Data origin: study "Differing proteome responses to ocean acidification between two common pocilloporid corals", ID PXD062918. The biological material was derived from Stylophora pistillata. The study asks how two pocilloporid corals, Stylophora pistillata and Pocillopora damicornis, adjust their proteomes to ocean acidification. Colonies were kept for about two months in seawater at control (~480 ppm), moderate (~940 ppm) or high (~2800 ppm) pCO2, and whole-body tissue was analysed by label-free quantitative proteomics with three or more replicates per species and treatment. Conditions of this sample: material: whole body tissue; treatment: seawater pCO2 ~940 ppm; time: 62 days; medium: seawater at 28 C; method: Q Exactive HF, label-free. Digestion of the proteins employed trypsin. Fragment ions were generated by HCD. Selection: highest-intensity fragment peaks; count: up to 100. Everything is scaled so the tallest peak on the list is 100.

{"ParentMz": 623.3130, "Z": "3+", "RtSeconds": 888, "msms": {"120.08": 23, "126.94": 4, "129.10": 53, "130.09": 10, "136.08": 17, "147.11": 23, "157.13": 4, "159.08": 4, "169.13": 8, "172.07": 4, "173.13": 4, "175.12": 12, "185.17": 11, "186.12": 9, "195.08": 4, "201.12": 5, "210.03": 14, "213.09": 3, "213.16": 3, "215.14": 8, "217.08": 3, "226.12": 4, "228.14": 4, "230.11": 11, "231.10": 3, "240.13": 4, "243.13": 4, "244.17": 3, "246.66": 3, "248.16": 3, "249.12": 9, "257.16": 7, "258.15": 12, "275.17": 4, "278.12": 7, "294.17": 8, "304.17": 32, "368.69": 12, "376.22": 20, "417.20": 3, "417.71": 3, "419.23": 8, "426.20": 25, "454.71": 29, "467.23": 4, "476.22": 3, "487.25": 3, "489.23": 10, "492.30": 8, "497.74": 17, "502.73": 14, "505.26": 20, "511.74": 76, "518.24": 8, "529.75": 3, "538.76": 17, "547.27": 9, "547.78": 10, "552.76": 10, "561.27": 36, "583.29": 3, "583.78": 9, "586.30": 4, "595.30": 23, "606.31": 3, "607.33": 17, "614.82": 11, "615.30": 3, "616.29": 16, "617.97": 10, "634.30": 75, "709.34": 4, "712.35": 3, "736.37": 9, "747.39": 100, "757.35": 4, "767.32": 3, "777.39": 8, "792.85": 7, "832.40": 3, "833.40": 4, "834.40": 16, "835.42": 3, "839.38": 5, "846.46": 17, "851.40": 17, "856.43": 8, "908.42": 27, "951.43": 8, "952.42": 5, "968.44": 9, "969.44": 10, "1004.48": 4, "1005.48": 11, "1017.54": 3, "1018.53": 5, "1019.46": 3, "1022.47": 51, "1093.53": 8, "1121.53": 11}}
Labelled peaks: 147.11 = y1 +K, 275.17 = y2 +Q, 376.22 = y3 +T, 505.26 = y4 +E, 634.30 = y5 +E, 747.39 = y6 +I, 846.46 = y7 +V, 294.17 = b2 +HR, 492.30 = b4 +VV, 246.66 = b4^2, 607.33 = b5 +D, 304.17 = b5^2, 736.37 = b6 +E, 368.69 = b6^2, 851.40 = b7 +D, 426.20 = b7^2, 908.42 = b8 +G, 454.71 = b8^2, 1022.47 = b9 +N, 511.74 = b9^2, 1121.53 = b10 +V, 561.27 = b10^2, 129.10 = y1-H2O, 130.09 = y1-NH3, 257.16 = y2-H2O, 258.15 = y2-NH3, 487.25 = y4-H2O, 616.29 = y5-H2O, 417.20 = b7-H2O^2, 502.73 = b9-H2O^2, 552.76 = b10-NH3^2, 1093.53 = a10, 172.07 = GN internal, 185.17 = VI-CO internal, 213.09 = ET-H2O internal, 213.16 = VI internal, 215.14 = IE-CO internal, 230.11 = TQ internal, 231.10 = ET internal, 243.13 = IE internal
Rank 1: HRVVDEDGNVIEETQK
Confidence in the match: confident
Other contenders: none in contention
PTMs: none
Molecular formula: C77H126N24O30
Calculated mass: 1866.9072 Da
Mass error: +5.3 ppm
Share of listed intensity explained: 65%
Bond coverage: 13 of 15
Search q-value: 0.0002
Organism: Stylophora pistillata
Precursor neutral mass: 1866.917 Da
Residues the ladder does not order: H1-R2